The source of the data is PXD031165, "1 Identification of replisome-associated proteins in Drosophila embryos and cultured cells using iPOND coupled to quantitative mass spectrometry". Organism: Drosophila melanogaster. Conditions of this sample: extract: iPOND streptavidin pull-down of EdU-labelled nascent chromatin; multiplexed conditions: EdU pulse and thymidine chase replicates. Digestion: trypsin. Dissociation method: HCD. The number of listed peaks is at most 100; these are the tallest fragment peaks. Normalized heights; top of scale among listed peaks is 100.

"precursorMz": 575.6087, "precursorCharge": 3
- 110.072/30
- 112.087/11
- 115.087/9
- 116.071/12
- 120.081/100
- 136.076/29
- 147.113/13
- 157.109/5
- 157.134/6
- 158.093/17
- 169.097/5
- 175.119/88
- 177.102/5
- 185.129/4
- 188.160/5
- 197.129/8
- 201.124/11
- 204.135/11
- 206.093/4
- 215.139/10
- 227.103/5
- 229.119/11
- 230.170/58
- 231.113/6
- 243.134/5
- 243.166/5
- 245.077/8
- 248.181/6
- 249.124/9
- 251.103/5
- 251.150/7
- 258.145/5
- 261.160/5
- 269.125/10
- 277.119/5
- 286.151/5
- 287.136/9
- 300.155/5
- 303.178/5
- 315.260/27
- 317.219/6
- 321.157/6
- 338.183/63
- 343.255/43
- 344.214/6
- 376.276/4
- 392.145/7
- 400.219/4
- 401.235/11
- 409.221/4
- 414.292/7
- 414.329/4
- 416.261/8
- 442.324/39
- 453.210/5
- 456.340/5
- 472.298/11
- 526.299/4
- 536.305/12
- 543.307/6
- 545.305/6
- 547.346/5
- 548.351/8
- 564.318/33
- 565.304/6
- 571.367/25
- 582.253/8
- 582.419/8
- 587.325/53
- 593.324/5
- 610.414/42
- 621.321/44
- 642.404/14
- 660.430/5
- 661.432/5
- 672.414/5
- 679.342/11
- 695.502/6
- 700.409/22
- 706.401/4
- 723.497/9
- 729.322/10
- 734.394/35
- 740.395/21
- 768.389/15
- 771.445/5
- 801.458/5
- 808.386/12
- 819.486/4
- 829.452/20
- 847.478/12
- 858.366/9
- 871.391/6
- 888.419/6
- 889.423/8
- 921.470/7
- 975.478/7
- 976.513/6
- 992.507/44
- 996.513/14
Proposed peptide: [+229.1629]-NGYGFVEFEDYR
Confidence: high, 99%
Other contenders: n/a
Share of listed intensity explained: 37%; Cleavages seen: 10 of 11; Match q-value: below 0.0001; Taxon: Drosophila melanogaster; Measured neutral mass: 1723.804 Da
Peak identities:
ion	m/z
y1	175.119
y2	338.183
y3	453.210
y4	582.253
y5	729.322
y6	858.366
b1	344.214
b2	401.235
b4	621.321
b5	768.389
y1-H2O	157.109
y1-NH3	158.093
y2-NH3	321.157
a3	536.305
a4	593.324
a5	740.395
int(FED)	392.145
imm R-NH3	112.087
imm F	120.081
imm Y	136.076
whole tag	230.170